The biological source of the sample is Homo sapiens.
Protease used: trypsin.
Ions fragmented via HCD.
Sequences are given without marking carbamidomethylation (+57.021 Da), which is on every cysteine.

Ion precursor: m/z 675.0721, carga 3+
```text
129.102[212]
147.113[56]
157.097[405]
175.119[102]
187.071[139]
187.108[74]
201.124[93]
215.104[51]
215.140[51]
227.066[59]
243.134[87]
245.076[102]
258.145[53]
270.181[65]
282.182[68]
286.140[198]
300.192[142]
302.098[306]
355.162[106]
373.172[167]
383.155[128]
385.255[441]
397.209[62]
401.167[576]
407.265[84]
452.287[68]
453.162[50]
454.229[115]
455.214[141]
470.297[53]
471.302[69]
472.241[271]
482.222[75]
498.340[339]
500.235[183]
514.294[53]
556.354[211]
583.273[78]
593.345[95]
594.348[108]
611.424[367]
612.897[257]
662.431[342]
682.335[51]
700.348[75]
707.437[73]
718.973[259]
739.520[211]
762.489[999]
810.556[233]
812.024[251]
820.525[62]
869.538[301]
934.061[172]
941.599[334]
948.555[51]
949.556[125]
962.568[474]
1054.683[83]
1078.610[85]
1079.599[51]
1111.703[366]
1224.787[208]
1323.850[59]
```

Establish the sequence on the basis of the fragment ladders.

A neutral mass of 2022.194 Da follows from the precursor at m/z 675.0721 with charge 3+.

The y series goes from the C-terminus, and its starting value is water plus a proton (19.018):
y1 175.119: +156.101 = R
y3 385.255: +210.136 = a gap that may be L/I + P (this step gives no order)
y4 498.340: +113.085 = L/I
y5 611.424: +113.084 = L/I
y6 739.520: +128.096 = K
y7 810.556: +71.036 = A
y8 941.599: +131.043 = M
y9 1054.683: +113.084 = L/I
y10 1111.703: +57.020 = G
y11 1224.787: +113.084 = L/I
y12 1323.850: +99.063 = V
MH+ minus the last y ion: 699.35 = an unresolved gap

b series, read from the N-terminus, beginning at a proton (1.007):
b? 157.097: +156.090 = a gap that may be R, or G + V (this step gives no order)
b? 286.140: +129.043 = E
b? 401.167: +115.027 = D
b? 500.235: +99.068 = V
b? 700.348: +200.113 = a gap that may be L/I + S, or T + V (this step gives no order)

Result: [156.090]EDV[200.113]VLGLMAKLL[210.136]R, incomplete where a mass is shown. I and L are not distinguished.

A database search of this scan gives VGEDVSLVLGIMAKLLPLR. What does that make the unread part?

156.090 = VG (calculated 156.090)
200.113 = SL (calculated 200.116)
210.136 = PL (calculated 210.137)
Its calculated mass is 2022.191 Da, and the precursor gives 2022.194.

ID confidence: 99%
Fragment ions: 129.10 is a2, 157.10 is b2, 175.12 is y1, 187.07 is internal GE, 187.11 is internal VS, 201.12 is internal SL, 215.10 is internal DV, 227.07 is internal ED-H2O, 245.08 is internal ED, 258.15 is a3, 270.18 is internal VLG, 282.18 is internal VSL-H2O, 286.14 is b3, 300.19 is internal VSL, 302.10 is internal GED, 373.17 is a4, 383.16 is b4-H2O, 385.26 is y3, 401.17 is b4, 471.30 is y8++, 472.24 is a5, 482.22 is b5-H2O, 498.34 is y4, 500.24 is b5, 556.35 is y10++, 611.42 is y5, 612.90 is y11++, 662.43 is y12++, 682.34 is b7-H2O, 700.35 is b7, 718.97 is y13++, 739.52 is y6, 762.49 is y14++, 810.56 is y7, 812.02 is y15++, 869.54 is y16++, 934.06 is y17++, 941.60 is y8, 962.57 is y18++, 1054.68 is y9, 1111.70 is y10, 1224.79 is y11, 1323.85 is y12